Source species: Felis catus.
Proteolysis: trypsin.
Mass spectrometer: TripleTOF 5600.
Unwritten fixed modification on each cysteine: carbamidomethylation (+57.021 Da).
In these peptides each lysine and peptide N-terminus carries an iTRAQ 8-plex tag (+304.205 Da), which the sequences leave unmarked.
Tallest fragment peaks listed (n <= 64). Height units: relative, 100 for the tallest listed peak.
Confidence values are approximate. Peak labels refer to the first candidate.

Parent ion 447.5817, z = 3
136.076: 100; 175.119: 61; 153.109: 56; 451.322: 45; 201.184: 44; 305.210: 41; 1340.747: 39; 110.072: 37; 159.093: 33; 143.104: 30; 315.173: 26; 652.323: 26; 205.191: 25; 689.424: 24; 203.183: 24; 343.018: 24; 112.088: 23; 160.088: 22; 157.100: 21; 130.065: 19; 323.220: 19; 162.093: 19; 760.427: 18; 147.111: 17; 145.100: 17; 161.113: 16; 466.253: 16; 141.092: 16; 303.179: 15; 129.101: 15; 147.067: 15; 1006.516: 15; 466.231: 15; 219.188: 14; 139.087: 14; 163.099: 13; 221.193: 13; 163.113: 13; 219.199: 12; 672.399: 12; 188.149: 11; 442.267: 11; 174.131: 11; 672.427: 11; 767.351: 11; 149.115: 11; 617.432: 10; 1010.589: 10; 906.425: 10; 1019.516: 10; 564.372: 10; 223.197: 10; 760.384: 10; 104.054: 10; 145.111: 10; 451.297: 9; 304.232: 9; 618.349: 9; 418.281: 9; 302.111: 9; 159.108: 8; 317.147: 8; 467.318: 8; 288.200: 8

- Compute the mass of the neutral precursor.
  Neutral mass = 3 × (m/z − 1.00728) = 1339.723 Da.

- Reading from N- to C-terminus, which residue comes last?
  Arginine, symbol R.

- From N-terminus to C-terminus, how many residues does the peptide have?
  It has 7 residues.

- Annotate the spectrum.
  136.076 = Imm-Y | 175.119 = y1 | 1340.747 = parent | 159.093 = Imm-W | 652.323 = y4 | 689.424 = b3 | 112.088 = Imm-R-NH3 | 303.179 = y2 | 672.399 = b3-NH3 | 767.351 = y5 | 906.425 = y6-NH3

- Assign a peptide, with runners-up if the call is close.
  {"IRDWYQR": "95%"}

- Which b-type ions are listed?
  b3.